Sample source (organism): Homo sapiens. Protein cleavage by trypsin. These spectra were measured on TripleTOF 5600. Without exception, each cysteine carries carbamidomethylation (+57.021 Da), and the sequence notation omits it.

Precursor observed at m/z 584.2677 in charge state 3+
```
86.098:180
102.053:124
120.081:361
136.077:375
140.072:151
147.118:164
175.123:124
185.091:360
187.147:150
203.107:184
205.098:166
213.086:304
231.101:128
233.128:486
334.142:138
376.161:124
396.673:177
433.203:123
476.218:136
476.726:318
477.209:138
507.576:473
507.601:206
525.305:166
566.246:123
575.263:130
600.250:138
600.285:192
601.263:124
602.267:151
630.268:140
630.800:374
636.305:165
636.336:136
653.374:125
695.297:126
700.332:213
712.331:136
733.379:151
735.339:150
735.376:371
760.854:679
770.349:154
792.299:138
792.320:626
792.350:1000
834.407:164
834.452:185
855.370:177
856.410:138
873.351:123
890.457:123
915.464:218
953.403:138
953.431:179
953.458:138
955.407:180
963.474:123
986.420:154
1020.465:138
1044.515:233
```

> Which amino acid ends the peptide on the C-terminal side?
Lysine (K)

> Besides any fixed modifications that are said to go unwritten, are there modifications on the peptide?
No modification to report.

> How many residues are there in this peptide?
It has 14 residues.

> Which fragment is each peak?
86.098 (imm L/I) | 102.053 (a1) | 120.081 (imm F) | 136.077 (imm Y) | 213.086 (b2-H2O) | 231.101 (b2) | 507.576 (y12 3+) | 630.800 (y10 2+) | 653.374 (y5) | 712.331 (y11 2+) | 760.854 (y12 2+) | 915.464 (y7) | 1044.515 (y8)

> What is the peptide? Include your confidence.
1. ETPYSEEDFQHLQK [0.99]